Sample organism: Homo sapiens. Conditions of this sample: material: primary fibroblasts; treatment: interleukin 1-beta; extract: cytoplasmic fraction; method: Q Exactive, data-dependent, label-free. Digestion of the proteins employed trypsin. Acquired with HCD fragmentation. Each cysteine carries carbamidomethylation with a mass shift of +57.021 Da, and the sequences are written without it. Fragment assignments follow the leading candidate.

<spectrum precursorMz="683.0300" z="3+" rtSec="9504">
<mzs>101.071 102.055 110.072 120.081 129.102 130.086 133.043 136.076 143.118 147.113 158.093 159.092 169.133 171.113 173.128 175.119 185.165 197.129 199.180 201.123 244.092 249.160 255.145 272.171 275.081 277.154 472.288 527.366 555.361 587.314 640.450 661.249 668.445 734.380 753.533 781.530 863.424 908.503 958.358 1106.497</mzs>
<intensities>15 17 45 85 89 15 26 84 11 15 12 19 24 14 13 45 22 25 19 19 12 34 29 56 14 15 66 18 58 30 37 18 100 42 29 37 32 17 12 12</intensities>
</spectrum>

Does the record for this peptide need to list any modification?
No, none to report.

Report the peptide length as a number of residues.
Peptide length = 17 residues.

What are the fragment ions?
[(668.445, "b6"), (120.081, "imm(F)"), (472.288, "y4"), (555.361, "b5"), (272.171, "y2"), (175.119, "y1"), (734.380, "y6"), (640.450, "a6"), (781.530, "b7"), (863.424, "y7"), (587.314, "y5"), (753.533, "a7"), (255.145, "y2-NH3"), (133.043, "imm(C(cam))"), (201.123, "internal SI"), (527.366, "a5"), (102.055, "imm(E)"), (275.081, "internal CN"), (173.128, "internal SI-CO"), (158.093, "y1-NH3"), (244.092, "internal NE")]

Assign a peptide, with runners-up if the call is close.
1. TRLALIICNEEFDSIPR	confident, 99%

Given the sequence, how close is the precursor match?
Error +5.5 ppm vs. calculated m/z 683.0262.

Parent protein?
Caspase-1 (CASP1, P29466), residues 162 to 178.

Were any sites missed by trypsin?
1 in total, after R2.

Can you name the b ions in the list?
b5, b6 and b7.